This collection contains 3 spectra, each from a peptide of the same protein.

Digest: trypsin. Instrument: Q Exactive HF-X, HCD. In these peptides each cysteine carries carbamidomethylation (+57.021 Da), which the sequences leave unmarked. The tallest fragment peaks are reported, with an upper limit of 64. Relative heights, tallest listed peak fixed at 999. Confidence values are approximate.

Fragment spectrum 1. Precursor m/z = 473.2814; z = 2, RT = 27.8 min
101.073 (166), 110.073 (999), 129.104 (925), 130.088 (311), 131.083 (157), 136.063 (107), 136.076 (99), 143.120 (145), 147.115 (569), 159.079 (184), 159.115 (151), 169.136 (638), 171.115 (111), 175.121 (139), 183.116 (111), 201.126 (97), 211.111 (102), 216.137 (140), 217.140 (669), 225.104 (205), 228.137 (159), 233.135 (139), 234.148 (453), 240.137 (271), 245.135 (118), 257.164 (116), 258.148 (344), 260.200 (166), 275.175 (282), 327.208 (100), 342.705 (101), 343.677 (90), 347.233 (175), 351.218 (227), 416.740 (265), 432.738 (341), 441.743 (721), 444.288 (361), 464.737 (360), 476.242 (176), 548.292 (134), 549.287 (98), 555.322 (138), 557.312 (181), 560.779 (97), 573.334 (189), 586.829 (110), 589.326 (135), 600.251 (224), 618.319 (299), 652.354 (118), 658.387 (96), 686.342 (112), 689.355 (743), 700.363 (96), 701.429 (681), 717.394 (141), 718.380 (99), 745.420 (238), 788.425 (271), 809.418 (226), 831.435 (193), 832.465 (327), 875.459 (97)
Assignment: LMKEPISK (0.99)
Explained peaks: y1-H2O 129.104, y6 701.429, a2 217.140, y1 147.115, y2 234.148, y4 444.288, y7 832.465, y1-NH3 130.088, y7++ 416.740, y6++ 351.218, y5 573.334, y3 347.233, y2-H2O 216.137, y5-H2O 555.322, b2 245.135, y6-NH3++ 342.705
Looks chimeric with: ASVANEDIK [z=2] - b2 159.079, b3 258.148, y2 260.200, y5 618.319, y6 689.355, y7 788.425, y8 875.459

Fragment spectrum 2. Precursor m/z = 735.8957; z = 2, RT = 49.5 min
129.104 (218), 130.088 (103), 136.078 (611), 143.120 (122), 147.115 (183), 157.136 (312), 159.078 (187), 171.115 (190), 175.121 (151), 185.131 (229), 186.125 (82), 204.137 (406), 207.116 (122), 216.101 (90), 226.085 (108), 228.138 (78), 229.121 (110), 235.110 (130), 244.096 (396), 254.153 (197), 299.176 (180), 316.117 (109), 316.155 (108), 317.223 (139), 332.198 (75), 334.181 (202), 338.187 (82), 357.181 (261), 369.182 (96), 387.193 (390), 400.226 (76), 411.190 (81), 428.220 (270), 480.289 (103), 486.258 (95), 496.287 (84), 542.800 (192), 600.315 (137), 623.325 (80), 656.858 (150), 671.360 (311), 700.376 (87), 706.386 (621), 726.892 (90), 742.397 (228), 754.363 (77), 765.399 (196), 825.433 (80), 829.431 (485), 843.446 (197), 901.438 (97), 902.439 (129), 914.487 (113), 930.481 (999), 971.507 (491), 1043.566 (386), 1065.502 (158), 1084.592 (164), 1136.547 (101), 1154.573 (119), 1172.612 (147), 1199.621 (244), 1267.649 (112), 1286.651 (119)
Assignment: ALNELTSAGYLYR (0.99)
Explained peaks: y8 930.481, Imm-Y 136.078, y7 829.431, y9 1043.566, a2 157.136, y5 671.360, b4 428.220, internal LNE 357.181, b2 185.131, y6 742.397, b3 299.176, y1 175.121, y10 1172.612, y11 1286.651, parent-H2O++ 726.892, internal SAG 216.101, y12++ 700.376, y2 338.187, b4-NH3 411.190, a4 400.226
Looks chimeric with: VAYAYFMYQANK [z=2] - y1 147.115, b2 171.115, y3 332.198, b3 334.181, y5 623.325, y6 754.363, y7 901.438

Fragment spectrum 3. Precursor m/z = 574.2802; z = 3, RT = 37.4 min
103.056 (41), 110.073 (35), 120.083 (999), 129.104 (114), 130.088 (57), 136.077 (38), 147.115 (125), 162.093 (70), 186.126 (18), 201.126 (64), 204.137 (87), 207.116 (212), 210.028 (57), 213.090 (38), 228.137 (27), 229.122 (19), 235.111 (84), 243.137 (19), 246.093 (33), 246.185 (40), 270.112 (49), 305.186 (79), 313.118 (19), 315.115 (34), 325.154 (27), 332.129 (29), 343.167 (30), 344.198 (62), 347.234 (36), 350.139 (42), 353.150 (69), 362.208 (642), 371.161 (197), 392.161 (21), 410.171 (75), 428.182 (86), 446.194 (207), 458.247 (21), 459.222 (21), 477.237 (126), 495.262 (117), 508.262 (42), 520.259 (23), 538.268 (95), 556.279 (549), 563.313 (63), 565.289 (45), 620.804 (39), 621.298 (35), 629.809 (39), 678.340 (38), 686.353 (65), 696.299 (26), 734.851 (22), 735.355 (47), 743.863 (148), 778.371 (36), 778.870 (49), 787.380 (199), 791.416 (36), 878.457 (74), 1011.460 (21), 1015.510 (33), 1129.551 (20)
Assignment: FSDIENHSLDSETVK (0.99)
Explained peaks: Imm-F 120.083, y10-H2O++ 556.279, a2 207.116, y14++ 787.380, y13++ 743.863, y1 147.115, y1-H2O 129.104, b2 235.111, y8 878.457, y12++ 686.353, internal SL 201.126, y5 563.313, y1-NH3 130.088, y14-NH3++ 778.870, y13-NH3++ 735.355, y10++ 565.289, b3 350.139, y9++ 508.262, y2 246.185, y11-H2O++ 620.804, y11++ 629.809, y6 678.340, y3 347.234, y14-H2O++ 778.371, Imm-H 110.073, y11-NH3++ 621.298, y9 1015.510, b3-H2O 332.129, y13-H2O++ 734.851, internal DI 229.122, internal IE 243.137

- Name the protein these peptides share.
  GntR family transcriptional regulator (CKN69_06450, A0A2R8A3E7, Carnobacterium divergens).

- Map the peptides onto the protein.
  ALNELTSAGYLYR (47-59), FSDIENHSLDSETVK (78-92), LMKEPISK (141-148).

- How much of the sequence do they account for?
  15% of the sequence (36 out of 235 residues).